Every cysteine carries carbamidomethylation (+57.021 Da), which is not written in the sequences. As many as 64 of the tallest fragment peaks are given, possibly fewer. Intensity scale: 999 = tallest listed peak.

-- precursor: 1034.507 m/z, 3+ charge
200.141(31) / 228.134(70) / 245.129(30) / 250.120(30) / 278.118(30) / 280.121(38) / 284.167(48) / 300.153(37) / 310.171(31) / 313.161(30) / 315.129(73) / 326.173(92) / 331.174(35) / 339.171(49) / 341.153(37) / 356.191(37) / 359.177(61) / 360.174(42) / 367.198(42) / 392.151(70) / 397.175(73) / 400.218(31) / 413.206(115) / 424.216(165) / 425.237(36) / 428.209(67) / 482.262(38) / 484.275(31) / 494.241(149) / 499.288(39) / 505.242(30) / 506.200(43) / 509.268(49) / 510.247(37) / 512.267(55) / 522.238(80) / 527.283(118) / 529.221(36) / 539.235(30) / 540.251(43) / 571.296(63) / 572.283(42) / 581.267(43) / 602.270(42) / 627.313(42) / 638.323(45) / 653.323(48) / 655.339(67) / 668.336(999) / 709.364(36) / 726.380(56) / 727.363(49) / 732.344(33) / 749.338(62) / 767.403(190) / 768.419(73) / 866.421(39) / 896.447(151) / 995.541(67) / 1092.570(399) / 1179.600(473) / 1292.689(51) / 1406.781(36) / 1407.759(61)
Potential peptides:
1. VAENLQAGTCFINNYNISPVEVPFGGYK (99%)
Modifications: only the fixed ones
Formula: C140H209N35O43S
Intensity explained: 68%
Backbone bonds with an ion: 14 of 27
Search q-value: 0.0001
Observed mass: 3100.499 Da
Stretches of unproven order: V1-E3, N4-L5, G8-N16, P19-V20, Y27-K28
Fragment annotation: 228.134 (internal NL), 245.129 (internal PF), 300.153 (b3), 310.171 (y2), 315.129 (internal AEN), 326.173 (internal PVE), 356.191 (internal NLQ), 367.198 (y3), 397.175 (b4-17), 424.216 (y4), 425.237 (internal PVEV), 499.288 (a5), 505.242 (internal INNY), 506.200 (internal NNYN), 509.268 (b5-18), 510.247 (b5-17), 522.238 (internal TCFI), 527.283 (b5), 571.296 (y5), 638.323 (b6-17), 655.339 (b6), 668.336 (y6), 709.364 (b7-17), 726.380 (b7), 767.403 (y7), 866.421 (b9-18), 896.447 (y8), 1092.570 (y10), 1179.600 (y11), 1292.689 (y12)

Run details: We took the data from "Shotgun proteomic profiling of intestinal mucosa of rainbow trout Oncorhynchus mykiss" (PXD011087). Sample origin: Oncorhynchus mykiss. Sample details: material: posterior intestinal mucosa; treatment: mock exposure (sterile tryptic soya broth); time: 3 days post exposure; extract: FASP tryptic digest. The enzyme used for digestion was trypsin. The data come from TripleTOF 5600.